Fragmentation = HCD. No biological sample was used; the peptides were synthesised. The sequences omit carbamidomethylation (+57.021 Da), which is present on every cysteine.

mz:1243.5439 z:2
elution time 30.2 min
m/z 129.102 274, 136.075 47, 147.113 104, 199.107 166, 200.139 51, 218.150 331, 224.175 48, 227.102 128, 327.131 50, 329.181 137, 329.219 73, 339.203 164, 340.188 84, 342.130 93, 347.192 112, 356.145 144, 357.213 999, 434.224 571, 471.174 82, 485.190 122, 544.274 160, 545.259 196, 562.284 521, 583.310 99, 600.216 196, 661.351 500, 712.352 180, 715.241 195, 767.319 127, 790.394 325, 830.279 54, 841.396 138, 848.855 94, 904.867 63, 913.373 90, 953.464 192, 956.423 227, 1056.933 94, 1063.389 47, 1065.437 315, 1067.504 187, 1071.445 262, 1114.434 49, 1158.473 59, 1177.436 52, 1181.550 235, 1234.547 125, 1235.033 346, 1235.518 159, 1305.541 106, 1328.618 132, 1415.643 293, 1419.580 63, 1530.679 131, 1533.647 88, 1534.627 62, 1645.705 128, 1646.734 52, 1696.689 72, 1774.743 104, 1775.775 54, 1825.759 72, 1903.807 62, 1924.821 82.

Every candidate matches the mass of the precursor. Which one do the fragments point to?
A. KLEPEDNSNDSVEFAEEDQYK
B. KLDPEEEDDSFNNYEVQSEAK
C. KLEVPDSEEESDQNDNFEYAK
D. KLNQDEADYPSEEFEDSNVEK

B. Counting the matched b and y ions gives 5 for A, 33 for B, 2 for C and 1 for D.

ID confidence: 0.99
Identified fragments: {"129.102": "y1-H2O", "136.075": "Imm-Y", "147.113": "y1", "199.107": "int(PE-CO)", "200.139": "y2-H2O", "218.150": "y2", "224.175": "b2-H2O", "227.102": "int(PE)", "329.181": "y3-H2O", "329.219": "a3", "339.203": "b3-H2O", "340.188": "b3-NH3", "342.130": "int(DPE)", "347.192": "y3", "356.145": "int(PEE)", "357.213": "b3", "434.224": "y4", "471.174": "int(DPEE)", "485.190": "int(PEEE)", "544.274": "y5-H2O", "545.259": "y5-NH3", "562.284": "y5", "583.310": "b5", "600.216": "int(PEEED)", "661.351": "y6", "712.352": "b6", "715.241": "int(PEEEDD)", "767.319": "b13²⁺", "790.394": "y7", "841.396": "b7", "848.855": "b14²⁺", "904.867": "b15-NH3²⁺", "913.373": "b15²⁺", "953.464": "y8", "956.423": "b8", "1056.933": "y18-NH3²⁺", "1065.437": "y18²⁺", "1067.504": "y9", "1071.445": "b9", "1114.434": "y19-NH3²⁺", "1158.473": "b10", "1181.550": "y10", "1234.547": "parent-H2O²⁺", "1235.033": "parent-NH3²⁺", "1305.541": "b11", "1328.618": "y11", "1415.643": "y12", "1419.580": "b12", "1530.679": "y13", "1533.647": "b13", "1645.705": "y14", "1696.689": "b14", "1774.743": "y15", "1825.759": "b15", "1903.807": "y16", "1924.821": "b16"}